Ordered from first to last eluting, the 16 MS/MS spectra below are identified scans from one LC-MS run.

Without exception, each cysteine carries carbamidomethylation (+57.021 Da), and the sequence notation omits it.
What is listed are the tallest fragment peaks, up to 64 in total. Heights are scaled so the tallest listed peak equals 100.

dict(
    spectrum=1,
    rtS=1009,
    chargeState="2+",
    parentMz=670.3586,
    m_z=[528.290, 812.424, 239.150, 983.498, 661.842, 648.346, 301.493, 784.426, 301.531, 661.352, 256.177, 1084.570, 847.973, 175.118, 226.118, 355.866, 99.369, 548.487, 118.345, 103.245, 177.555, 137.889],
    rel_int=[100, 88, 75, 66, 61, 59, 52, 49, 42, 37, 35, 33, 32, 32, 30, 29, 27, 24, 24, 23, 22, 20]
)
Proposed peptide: VRTPQTEPQQR 0.90
Molecular formula: C55H94N20O19
Precursor neutral mass: 1338.703 Da
Assigned peaks: 175.118: y1, 226.118: internal PQ, 239.150: b2-NH3, 256.177: b2, 528.290: y4, 661.352: p-H2O++, 661.842: p-NH3++, 812.424: b7, 983.498: y8

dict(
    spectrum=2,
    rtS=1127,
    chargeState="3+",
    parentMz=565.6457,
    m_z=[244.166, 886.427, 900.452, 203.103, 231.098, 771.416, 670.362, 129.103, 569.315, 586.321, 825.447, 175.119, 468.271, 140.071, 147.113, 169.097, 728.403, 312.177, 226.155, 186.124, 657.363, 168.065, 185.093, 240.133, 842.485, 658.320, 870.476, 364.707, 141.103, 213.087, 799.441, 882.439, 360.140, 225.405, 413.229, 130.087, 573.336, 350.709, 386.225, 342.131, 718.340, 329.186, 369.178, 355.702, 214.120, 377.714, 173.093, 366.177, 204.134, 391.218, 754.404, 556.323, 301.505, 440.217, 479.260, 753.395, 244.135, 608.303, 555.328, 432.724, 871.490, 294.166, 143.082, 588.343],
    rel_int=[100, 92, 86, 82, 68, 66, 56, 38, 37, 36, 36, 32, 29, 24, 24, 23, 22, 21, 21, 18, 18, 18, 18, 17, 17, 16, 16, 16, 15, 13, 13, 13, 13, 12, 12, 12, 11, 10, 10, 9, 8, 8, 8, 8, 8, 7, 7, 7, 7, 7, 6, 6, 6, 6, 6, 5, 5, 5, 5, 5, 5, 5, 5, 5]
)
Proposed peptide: RKAETAAAAPAAPAAEAK 0.90
Molecular formula: C72H123N23O24
Precursor neutral mass: 1693.915 Da
Assigned peaks: 129.103: y1-H2O, 130.087: y1-NH3, 147.113: y1, 329.186: b6++, 355.702: b7-H2O++, 364.707: b7++, 391.218: b8-H2O++, 413.229: y9++, 586.321: b5, 657.363: b6, 728.403: b7, 799.441: b8, 825.447: y9, 842.485: a9, 870.476: b9

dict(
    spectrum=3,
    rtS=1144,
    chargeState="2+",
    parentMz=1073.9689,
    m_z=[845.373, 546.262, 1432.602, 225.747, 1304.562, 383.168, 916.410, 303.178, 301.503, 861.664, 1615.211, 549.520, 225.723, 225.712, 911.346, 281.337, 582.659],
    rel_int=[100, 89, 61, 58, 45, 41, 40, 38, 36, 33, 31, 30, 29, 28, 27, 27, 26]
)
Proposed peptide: GGAGASAGADGATEGTAPSDGGEQR 0.90
Molecular formula: C82H131N29O39
Precursor neutral mass: 2145.923 Da
Assigned peaks: 303.178: y2, 383.168: b6-H2O, 546.262: y5, 845.373: y8, 916.410: y9, 1304.562: y13

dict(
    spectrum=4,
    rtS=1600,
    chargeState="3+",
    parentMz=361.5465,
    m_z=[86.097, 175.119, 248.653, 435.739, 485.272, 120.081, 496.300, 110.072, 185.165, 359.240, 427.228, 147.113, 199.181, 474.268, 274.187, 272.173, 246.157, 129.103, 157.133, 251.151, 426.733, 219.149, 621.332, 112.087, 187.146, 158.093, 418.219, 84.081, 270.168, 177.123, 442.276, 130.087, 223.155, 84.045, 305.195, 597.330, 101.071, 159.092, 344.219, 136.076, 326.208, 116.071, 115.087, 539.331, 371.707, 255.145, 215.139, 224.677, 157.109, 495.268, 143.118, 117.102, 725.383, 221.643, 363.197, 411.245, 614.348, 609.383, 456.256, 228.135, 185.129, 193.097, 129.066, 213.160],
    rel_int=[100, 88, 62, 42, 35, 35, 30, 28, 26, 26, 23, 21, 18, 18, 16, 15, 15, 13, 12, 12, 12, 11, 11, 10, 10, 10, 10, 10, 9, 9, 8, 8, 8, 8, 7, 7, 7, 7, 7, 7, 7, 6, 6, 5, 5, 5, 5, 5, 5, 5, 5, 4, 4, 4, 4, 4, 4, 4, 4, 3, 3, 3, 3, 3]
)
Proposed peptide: LVQQWRPR 0.99
Molecular formula: C49H79N17O11
Precursor neutral mass: 1081.618 Da
Assigned peaks: 84.045: imm. Q-NH3, 86.097: imm. L/I, 101.071: imm. Q, 112.087: imm. R-NH3, 157.109: y1-H2O, 158.093: y1-NH3, 159.092: imm. W, 175.119: y1, 185.165: a2, 213.160: b2, 228.135: internal VQ, 255.145: y2-NH3, 272.173: y2, 363.197: y5-NH3++, 371.707: y5++, 411.245: y3-NH3, 427.228: y6-NH3++, 435.739: y6++, 485.272: y7++, 597.330: y4-NH3, 614.348: y4, 725.383: y5-NH3

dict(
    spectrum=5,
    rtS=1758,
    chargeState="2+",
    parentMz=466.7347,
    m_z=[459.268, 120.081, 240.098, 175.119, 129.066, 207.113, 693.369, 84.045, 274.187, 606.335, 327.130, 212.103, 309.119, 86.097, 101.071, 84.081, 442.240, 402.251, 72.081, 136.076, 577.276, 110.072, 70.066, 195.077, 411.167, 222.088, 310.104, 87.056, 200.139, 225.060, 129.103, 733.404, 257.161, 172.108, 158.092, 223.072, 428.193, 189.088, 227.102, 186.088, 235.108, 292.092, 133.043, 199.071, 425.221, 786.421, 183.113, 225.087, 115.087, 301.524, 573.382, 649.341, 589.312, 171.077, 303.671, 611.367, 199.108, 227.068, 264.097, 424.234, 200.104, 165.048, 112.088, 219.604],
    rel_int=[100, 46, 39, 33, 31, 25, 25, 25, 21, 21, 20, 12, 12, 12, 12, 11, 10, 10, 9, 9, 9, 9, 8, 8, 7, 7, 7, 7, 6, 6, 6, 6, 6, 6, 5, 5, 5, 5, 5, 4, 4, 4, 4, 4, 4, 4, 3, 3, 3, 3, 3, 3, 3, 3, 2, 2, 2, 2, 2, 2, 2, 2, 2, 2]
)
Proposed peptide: (pyro)-QQSFGQVR 0.99
Molecular formula: C40H61N13O13
Precursor neutral mass: 931.455 Da
Assigned peaks: 72.081: imm. V, 84.045: a1, 101.071: imm. Q, 112.088: imm. R-NH3, 120.081: imm. F, 158.092: y1-NH3, 175.119: y1, 186.088: internal GQ, 207.113: internal SF-CO, 212.103: a2, 222.088: b2-H2O, 223.072: b2-NH3, 235.108: internal SF, 240.098: b2, 257.161: y2-NH3, 274.187: y2, 303.671: y5++, 309.119: b3-H2O, 310.104: b3-NH3, 327.130: b3, 402.251: y3, 442.240: y4-NH3, 459.268: y4, 589.312: y5-NH3, 606.335: y5, 693.369: y6

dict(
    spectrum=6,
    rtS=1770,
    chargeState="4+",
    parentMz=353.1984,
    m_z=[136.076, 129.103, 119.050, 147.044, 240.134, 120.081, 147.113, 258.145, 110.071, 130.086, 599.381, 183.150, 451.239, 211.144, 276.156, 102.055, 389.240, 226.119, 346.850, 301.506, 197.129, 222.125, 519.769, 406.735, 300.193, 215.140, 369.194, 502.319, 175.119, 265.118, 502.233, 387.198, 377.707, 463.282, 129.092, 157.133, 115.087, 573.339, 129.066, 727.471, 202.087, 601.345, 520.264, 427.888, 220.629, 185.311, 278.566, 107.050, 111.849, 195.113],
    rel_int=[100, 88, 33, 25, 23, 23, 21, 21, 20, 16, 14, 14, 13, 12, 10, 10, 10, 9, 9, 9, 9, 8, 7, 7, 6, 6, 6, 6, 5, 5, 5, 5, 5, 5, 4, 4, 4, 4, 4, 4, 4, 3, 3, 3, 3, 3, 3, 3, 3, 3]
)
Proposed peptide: YEKFDKPLIEK 0.99
Molecular formula: C67H104N14O19
Precursor neutral mass: 1408.764 Da
Assigned peaks: 102.055: imm. E, 120.081: imm. F, 129.103: y1-H2O, 130.086: y1-NH3, 136.076: imm. Y, 147.113: y1, 258.145: y2-H2O, 265.118: a2, 276.156: y2, 300.193: y5++, 389.240: y3, 502.319: y4, 599.381: y5, 727.471: y6

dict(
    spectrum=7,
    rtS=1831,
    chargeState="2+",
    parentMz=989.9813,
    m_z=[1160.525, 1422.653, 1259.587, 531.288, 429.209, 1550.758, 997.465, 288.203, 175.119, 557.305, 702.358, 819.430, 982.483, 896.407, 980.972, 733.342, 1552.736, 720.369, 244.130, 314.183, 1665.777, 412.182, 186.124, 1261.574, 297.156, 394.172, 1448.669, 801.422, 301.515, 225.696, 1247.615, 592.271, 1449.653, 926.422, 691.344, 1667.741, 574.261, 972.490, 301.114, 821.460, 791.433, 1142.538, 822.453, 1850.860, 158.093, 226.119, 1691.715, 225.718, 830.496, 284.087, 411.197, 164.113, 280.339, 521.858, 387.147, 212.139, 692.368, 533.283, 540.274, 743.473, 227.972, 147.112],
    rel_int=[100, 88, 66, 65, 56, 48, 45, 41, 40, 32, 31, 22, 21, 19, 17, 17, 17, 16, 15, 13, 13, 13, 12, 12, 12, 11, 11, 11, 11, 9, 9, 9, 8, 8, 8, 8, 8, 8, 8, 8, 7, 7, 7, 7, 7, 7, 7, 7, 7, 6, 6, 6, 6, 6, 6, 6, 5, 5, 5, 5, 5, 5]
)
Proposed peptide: KGQDKYVYTYSDNELR 0.99
Molecular formula: C87H131N23O30
Precursor neutral mass: 1977.948 Da
Assigned peaks: 158.093: y1-NH3, 175.119: y1, 186.124: b2, 244.130: internal DK, 288.203: y2, 297.156: b3-NH3, 301.114: internal GQD, 314.183: b3, 411.197: b4-H2O, 412.182: b4-NH3, 429.209: b4, 531.288: y4, 540.274: b5-NH3, 557.305: b5, 702.358: b6-H2O, 720.369: b6, 733.342: y6, 801.422: b7-H2O, 819.430: b7, 896.407: y7, 980.972: p-H2O++, 997.465: y8, 1160.525: y9, 1259.587: y10, 1422.653: y11, 1448.669: b12, 1550.758: y12, 1665.777: y13, 1850.860: y15

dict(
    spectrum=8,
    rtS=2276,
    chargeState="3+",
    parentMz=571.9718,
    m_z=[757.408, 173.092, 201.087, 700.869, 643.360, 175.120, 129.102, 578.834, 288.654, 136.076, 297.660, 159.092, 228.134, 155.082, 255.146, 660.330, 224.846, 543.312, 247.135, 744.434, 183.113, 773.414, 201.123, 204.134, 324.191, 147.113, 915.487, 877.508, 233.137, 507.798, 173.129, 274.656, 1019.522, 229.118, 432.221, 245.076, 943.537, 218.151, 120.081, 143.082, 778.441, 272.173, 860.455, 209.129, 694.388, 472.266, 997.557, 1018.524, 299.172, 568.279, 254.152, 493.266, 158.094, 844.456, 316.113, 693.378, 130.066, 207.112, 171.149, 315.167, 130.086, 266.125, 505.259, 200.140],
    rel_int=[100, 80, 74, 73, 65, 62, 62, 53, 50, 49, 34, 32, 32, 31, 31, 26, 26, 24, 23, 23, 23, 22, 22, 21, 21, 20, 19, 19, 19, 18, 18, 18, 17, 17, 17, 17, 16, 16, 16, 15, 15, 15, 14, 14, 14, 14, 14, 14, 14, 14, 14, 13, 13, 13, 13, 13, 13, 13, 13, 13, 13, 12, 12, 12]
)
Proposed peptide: AELDEAAGGRPVYLPR 0.99
Molecular formula: C75H120N22O24
Precursor neutral mass: 1712.894 Da
Assigned peaks: 136.076: imm. Y, 143.082: internal AA, 158.094: y1-NH3, 173.092: a2, 175.120: y1, 201.087: b2, 201.123: internal LD-CO, 229.118: internal LD, 245.076: internal DE, 255.146: y2-NH3, 272.173: y2, 316.113: internal DEA, 324.191: y5++, 507.798: y9++, 543.312: y10++, 578.834: y11++, 643.360: y12++, 700.869: y13++, 744.434: y6, 757.408: y14++, 997.557: y9-NH3

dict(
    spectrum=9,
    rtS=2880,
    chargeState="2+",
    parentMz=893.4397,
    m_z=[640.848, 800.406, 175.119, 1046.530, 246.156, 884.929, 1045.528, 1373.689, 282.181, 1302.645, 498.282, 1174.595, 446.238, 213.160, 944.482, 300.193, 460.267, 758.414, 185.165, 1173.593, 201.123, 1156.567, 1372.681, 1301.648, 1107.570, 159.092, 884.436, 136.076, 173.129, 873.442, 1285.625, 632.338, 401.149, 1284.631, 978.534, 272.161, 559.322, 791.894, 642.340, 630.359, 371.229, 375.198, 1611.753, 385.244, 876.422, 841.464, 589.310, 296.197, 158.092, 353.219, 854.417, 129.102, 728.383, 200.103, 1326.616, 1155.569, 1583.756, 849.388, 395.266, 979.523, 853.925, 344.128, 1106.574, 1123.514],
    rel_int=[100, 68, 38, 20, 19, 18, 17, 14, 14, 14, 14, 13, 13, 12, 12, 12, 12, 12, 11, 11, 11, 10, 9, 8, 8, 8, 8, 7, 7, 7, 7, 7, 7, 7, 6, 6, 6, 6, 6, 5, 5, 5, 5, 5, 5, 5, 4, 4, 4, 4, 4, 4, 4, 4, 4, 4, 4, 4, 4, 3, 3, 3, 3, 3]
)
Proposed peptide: ADGFDGVEHLREWVR 0.90
Molecular formula: C79H116N24O24
Precursor neutral mass: 1784.865 Da
Assigned peaks: 158.092: y1-NH3, 159.092: imm. W, 175.119: y1, 460.267: y3, 498.282: y7++, 589.310: y4, 632.338: y10-NH3++, 640.848: y10++, 728.383: y5-NH3, 791.894: y13-NH3++, 800.406: y13++, 841.464: y6-NH3, 884.436: p-H2O++, 884.929: p-NH3++, 978.534: y7-NH3, 1107.570: y8-NH3, 1326.616: b12, 1583.756: a14, 1611.753: b14
Another precursor seems to contribute: VLSLAQQTADQAIAEAR, charge 2, m/z 892.98; its peaks: 213.160: b2, 246.156: y2, 300.193: b3, 375.198: y3, 446.238: y4, 559.322: y5, 630.359: y6, 758.414: y7, 873.442: y8, 944.482: y9, 1045.528: y10, 1173.593: y11, 1301.648: y12, 1372.681: y13

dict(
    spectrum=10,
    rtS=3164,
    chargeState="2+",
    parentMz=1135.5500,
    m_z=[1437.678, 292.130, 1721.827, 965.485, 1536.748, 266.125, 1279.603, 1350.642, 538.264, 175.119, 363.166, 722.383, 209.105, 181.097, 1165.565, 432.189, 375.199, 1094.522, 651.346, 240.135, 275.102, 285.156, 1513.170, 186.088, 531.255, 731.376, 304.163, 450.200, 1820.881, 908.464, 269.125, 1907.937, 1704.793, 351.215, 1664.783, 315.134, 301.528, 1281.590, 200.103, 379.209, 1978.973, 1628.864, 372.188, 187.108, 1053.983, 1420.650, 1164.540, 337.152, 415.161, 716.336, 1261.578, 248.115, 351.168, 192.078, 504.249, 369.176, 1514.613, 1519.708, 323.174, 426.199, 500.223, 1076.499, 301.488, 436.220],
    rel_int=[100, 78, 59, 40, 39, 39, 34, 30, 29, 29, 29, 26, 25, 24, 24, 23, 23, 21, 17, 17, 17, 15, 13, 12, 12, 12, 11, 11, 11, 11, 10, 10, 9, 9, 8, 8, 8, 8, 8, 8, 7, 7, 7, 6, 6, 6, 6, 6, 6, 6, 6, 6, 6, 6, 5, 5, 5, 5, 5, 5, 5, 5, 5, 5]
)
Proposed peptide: YQASVGQVSANAEGWALYAER 0.99
Molecular formula: C100H148N28O33
Precursor neutral mass: 2269.085 Da
Assigned peaks: 175.119: y1, 186.088: internal GQ, 187.108: internal SV, 200.103: internal QA, 275.102: b2-NH3, 285.156: internal VGQ, 292.130: b2, 304.163: y2, 363.166: b3, 372.188: internal SVGQ, 375.199: y3, 432.189: b4-H2O, 450.200: b4, 531.255: b5-H2O, 538.264: y4, 651.346: y5, 716.336: b7-H2O, 722.383: y6, 908.464: y7, 965.485: y8, 1094.522: y9, 1165.565: y10, 1279.603: y11, 1350.642: y12, 1420.650: y13-NH3, 1437.678: y13, 1519.708: y14-NH3, 1536.748: y14, 1704.793: y16-NH3, 1721.827: y16, 1820.881: y17, 1907.937: y18, 1978.973: y19

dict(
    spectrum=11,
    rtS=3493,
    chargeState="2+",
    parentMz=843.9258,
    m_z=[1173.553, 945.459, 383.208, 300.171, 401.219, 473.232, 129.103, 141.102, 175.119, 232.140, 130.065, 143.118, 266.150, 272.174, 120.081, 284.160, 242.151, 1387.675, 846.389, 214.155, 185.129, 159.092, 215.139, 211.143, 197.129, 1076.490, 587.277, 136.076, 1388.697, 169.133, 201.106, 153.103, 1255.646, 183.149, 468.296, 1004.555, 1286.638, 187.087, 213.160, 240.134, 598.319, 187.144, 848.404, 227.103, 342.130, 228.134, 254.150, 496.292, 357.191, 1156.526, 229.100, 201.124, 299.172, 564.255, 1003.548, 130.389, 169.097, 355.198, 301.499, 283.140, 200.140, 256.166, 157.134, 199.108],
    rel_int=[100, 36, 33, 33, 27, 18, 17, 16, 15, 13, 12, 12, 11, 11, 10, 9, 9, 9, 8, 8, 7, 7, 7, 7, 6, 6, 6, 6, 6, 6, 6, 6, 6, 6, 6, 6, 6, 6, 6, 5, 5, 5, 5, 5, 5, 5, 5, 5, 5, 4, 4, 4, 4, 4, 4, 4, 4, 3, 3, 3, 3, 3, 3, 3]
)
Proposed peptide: LWTLPMPGQVCAASR 0.99
Molecular formula: C74H119N21O20S2
Precursor neutral mass: 1685.837 Da
Assigned peaks: 159.092: imm. W, 175.119: y1, 183.149: internal LP-CO, 187.144: internal TL-CO, 197.129: internal TL-H2O, 200.140: internal QV-CO, 201.106: internal PM-CO, 211.143: internal LP, 215.139: internal TL, 228.134: internal QV, 229.100: internal PM, 272.174: a2, 283.140: internal PGQ, 300.171: b2, 383.208: b3-H2O, 401.219: b3, 473.232: y9++, 496.292: b4-H2O, 564.255: y5, 587.277: y11++, 848.404: y8, 945.459: y9, 1076.490: y10, 1156.526: y11-NH3, 1173.553: y11, 1286.638: y12, 1387.675: y13

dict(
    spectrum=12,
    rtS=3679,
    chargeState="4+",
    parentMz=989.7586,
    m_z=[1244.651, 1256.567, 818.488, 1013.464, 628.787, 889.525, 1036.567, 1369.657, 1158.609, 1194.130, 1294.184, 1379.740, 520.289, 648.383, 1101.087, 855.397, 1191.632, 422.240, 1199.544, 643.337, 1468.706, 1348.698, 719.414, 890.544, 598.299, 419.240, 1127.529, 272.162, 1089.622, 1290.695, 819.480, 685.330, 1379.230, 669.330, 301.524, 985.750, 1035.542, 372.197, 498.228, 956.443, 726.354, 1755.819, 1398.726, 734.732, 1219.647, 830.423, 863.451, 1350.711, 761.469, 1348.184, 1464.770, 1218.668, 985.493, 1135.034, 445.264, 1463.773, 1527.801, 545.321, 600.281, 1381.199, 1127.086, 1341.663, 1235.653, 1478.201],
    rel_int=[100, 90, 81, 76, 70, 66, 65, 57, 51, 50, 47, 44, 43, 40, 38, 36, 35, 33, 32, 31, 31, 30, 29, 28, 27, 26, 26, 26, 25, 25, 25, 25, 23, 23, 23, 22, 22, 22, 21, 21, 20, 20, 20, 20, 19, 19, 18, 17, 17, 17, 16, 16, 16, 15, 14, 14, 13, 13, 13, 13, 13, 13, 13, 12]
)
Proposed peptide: RTNPEAGETGWGLVTADEPMRPGTTLESLAGLKTPFR 0.99
Molecular formula: C172H275N49O56S
Precursor neutral mass: 3955.005 Da
Assigned peaks: 272.162: internal VTA, 372.197: b3, 419.240: y3, 445.264: y8++, 498.228: b10-H2O++, 520.289: y4, 545.321: y10++, 598.299: b5, 600.281: b11++, 628.787: b12++, 648.383: y5, 669.330: b6, 685.330: b13++, 726.354: b7, 761.469: y6, 818.488: y7, 855.397: b8, 889.525: y8, 956.443: b9, 985.493: p-NH3++++, 985.750: p-NH3++++ 13C, 1013.464: b10, 1036.567: y19++, 1089.622: y10, 1101.087: y20++, 1135.034: b21++, 1158.609: y21++, 1194.130: y22++, 1199.544: b11, 1218.668: y11, 1235.653: y23-H2O++, 1244.651: y23++, 1256.567: b12, 1294.184: y24++, 1341.663: a13, 1350.711: y25++, 1369.657: b13, 1379.230: y26++, 1379.740: y26++ 13C, 1463.773: y27-NH3++, 1468.706: b14, 1755.819: b17

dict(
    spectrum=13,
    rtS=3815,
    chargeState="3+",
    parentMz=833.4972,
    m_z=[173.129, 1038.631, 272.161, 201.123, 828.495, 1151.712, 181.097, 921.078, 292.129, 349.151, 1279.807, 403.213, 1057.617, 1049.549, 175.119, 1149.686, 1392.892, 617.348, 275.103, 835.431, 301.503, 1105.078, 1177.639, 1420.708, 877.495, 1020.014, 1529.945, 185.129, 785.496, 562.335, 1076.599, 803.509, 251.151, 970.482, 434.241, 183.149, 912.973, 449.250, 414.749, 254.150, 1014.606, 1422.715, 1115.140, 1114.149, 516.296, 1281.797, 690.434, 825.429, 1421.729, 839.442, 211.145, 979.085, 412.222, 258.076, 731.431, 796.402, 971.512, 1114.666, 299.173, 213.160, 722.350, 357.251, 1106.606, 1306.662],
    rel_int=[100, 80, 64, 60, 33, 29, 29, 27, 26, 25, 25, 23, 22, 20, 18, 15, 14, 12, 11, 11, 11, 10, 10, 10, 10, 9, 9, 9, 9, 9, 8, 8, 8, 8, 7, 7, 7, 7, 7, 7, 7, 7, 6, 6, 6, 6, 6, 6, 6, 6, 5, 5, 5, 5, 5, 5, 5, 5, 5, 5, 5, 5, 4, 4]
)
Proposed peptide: TVALSADPTLHLKLPLPTATLGLR 0.99
Molecular formula: C114H196N30O32
Precursor neutral mass: 2497.470 Da
Assigned peaks: 173.129: a2, 175.119: y1, 183.149: internal LP-CO, 185.129: internal AL, 201.123: b2, 211.145: internal LP, 251.151: internal LH, 254.150: b3-H2O, 272.161: b3, 414.749: y8++, 449.250: internal PTLH, 562.335: internal PTLHL, 690.434: internal PTLHLK, 731.431: y7, 828.495: y8, 921.078: y17++, 1038.631: y10, 1057.617: y20++, 1114.149: y21++, 1149.686: y22++, 1151.712: y11, 1279.807: y12, 1392.892: y13, 1529.945: y14
Another precursor seems to contribute: YQGIVDFSGINEKGDFITLPMR, charge 3, m/z 834.09; its peaks: 292.129: b2, 349.151: b3, 403.213: y3, 516.296: y4, 617.348: y5, 877.495: y7, 1049.549: y9, 1177.639: y10

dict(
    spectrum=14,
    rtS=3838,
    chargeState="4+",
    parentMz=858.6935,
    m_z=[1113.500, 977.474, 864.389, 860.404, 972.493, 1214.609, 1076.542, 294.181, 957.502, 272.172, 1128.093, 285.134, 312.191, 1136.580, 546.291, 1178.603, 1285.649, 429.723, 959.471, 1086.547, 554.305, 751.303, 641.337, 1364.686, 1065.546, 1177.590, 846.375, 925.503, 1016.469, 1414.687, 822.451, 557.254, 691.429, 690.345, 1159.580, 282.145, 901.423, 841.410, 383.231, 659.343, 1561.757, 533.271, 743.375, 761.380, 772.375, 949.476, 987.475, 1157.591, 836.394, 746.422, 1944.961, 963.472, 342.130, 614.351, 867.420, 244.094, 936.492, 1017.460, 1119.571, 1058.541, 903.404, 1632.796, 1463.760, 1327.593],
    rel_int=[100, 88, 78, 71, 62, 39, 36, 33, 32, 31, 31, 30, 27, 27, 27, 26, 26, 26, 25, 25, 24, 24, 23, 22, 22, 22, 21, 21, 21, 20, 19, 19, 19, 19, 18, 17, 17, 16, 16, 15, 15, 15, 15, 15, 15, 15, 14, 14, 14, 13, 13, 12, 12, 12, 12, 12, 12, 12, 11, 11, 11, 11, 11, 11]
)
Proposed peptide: FHTSYDLLVTPTLPITAFEAGAEVPAGSPHHR 0.99
Molecular formula: C157H235N41O46
Precursor neutral mass: 3430.745 Da
Assigned peaks: 285.134: b2, 294.181: internal PTL-H2O, 312.191: internal PTL, 383.231: internal PITA, 429.723: y8++, 546.291: y4, 659.343: internal PITAFE, 690.345: y6, 743.375: y7-H2O, 751.303: b6, 761.380: y7, 772.375: y15-H2O++, 836.394: a7, 841.410: y8-NH3, 846.375: b7-H2O, 864.389: b7, 867.420: y17++, 949.476: a8, 957.502: y9, 959.471: b8-H2O, 963.472: y19-H2O++, 972.493: y19++, 977.474: b8, 1058.541: b9-H2O, 1076.542: b9, 1086.547: y10, 1119.571: y22-NH3++, 1128.093: y22++, 1157.591: y11, 1159.580: b10-H2O, 1177.590: b10, 1178.603: y23++, 1214.609: y12, 1285.649: y13, 1414.687: y14, 1561.757: y15, 1632.796: y16
Another precursor seems to contribute: LHILDVMNEAIDVPDEMSPNAPR, charge 3, m/z 859.42; its peaks: 272.172: y2, 554.305: y5, 641.337: y6, 822.451: b7, 901.423: y8, 1065.546: b9, 1113.500: y10, 1136.580: b10, 1327.593: y12, 1364.686: b12, 1463.760: b13

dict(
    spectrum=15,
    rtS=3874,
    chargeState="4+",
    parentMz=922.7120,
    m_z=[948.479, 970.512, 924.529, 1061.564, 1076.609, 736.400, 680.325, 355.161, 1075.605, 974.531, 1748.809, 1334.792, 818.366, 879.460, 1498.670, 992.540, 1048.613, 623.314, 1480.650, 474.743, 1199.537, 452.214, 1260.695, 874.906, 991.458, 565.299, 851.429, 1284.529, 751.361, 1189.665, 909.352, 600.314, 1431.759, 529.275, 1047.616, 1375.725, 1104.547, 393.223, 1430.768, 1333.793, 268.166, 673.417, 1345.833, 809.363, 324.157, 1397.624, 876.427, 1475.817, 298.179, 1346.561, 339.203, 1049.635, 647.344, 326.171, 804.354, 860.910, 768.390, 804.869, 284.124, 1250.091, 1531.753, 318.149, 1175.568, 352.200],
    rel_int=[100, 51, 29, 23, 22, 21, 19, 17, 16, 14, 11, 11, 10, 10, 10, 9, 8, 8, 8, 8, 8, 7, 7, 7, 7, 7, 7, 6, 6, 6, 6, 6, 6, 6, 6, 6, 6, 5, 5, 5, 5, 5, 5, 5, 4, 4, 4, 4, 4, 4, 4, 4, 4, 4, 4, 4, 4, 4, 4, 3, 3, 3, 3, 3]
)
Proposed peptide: GCGPEGDHVFLDLTHLPPEQLDAKLPDITEFAR 0.90
Molecular formula: C164H251N43O52S
Precursor neutral mass: 3686.819 Da
Assigned peaks: 284.124: internal GPE, 324.157: internal PPE, 326.171: internal LPD, 352.200: internal LTH, 355.161: internal PEQ, 393.223: y3, 452.214: internal PPEQ, 474.743: y8++, 565.299: internal PPEQL, 623.314: y5, 647.344: y17+++, 680.325: internal PPEQLD, 736.400: y6, 809.363: b15-H2O++, 818.366: b15++, 851.429: y7, 874.906: b16++, 876.427: b24+++, 909.352: b9, 948.479: y8, 970.512: y17++, 1061.564: y9, 1189.665: y10, 1250.091: b23++, 1260.695: y11, 1284.529: b12, 1375.725: y12, 1397.624: b13, 1430.768: y25-H2O++, 1480.650: b14-H2O, 1498.670: b14, 1748.809: b16

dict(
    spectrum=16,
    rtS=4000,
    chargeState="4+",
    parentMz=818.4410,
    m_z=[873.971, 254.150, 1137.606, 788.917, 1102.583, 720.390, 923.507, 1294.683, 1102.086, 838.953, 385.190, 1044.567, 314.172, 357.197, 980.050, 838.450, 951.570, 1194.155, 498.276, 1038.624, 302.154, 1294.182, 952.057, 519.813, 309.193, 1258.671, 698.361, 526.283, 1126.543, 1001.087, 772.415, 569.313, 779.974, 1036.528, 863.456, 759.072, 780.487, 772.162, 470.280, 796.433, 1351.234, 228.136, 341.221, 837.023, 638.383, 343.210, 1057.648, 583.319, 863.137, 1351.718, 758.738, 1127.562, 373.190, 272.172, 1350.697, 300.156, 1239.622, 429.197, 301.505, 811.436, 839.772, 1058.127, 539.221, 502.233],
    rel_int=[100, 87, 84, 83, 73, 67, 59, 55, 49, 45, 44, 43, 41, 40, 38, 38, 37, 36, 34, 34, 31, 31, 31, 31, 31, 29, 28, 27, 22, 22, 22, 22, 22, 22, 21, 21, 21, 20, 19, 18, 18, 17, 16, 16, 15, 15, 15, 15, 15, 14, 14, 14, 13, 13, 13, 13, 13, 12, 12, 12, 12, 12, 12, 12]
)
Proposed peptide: SVPVGMLAELADELVAVHGQTDQQGLLRPAR 0.90
Molecular formula: C141H236N42O45S
Precursor neutral mass: 3269.735 Da
Assigned peaks: 254.150: internal PVG, 300.156: internal LAD, 302.154: internal GML, 314.172: internal LAE, 343.210: y3, 373.190: internal GMLA, 385.190: internal PVGM, 429.197: internal ELAD, 498.276: internal PVGML, 519.813: y9++, 526.283: y14+++, 569.313: internal PVGMLA, 720.390: y13++, 758.738: y21+++, 759.072: y21+++ 13C, 788.917: y14++, 796.433: y22+++, 838.450: y15++, 838.953: y15++ 13C, 863.137: y24+++, 873.971: y16++, 923.507: y17++, 980.050: y18++, 1038.624: y9, 1044.567: y19++, 1102.086: y20++, 1102.583: y20++ 13C, 1137.606: y21++, 1194.155: y22++, 1258.671: y23++, 1294.182: y24++, 1294.683: y24++ 13C

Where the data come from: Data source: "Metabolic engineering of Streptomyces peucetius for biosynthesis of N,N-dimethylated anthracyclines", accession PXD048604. This sample is of Streptomyces peucetius subsp. caesius origin. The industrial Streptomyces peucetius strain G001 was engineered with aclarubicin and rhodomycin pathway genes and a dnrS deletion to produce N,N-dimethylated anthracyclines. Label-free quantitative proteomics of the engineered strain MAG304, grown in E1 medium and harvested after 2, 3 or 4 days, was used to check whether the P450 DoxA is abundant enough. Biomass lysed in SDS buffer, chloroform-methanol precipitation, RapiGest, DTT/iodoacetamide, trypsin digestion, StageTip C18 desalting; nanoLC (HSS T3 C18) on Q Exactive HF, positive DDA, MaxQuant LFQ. Proteins were subjected to digestion with trypsin. The instrument in this experiment was Q Exactive HF; ions were fragmented by HCD.